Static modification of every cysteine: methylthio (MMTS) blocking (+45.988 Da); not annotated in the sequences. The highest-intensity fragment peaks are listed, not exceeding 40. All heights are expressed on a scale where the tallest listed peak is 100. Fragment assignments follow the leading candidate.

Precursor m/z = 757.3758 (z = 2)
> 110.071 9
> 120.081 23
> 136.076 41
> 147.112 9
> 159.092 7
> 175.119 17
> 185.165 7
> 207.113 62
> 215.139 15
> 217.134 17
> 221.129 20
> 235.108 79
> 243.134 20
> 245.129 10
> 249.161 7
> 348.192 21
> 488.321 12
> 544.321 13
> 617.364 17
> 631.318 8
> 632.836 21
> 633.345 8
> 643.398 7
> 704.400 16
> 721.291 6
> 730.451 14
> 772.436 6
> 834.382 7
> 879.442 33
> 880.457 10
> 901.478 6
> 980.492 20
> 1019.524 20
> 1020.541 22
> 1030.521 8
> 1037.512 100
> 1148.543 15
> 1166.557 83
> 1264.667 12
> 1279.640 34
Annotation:
y1 +R: 175.119
y4 +SLL: 488.321
y5 +E: 617.364
y6 +L: 730.451
y7 +C: 879.442
y8 +T: 980.492
y9 +G: 1037.512
y10 +E: 1166.557
y11 +L: 1279.640
b2 +AY: 235.108
b3 +L: 348.192
y10-H2O: 1148.543
y11-H2O 2+: 631.318
a2: 207.113
int(LE-CO): 215.139
int(LE): 243.134
immonium Y: 136.076
Proposed sequence: AYLEGTCLESLLR 0.99
Modified residues: only the fixed ones | Chemical formula: C65H108N16O21S2 | Error: +3.6 ppm | Matched intensity: 69% | Backbone bonds with an ion: 9 of 12

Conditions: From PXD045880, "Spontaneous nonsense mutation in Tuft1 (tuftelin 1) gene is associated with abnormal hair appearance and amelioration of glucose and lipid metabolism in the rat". The sample was obtained from Rattus norvegicus. Experimental condition: strain: BXH6 recombinant inbred; material: liver; genotype: Tuft1 nonsense mutant. Cleavage enzyme: trypsin. The fragmentation method was HCD, and the measurements were made on Orbitrap Exploris 480.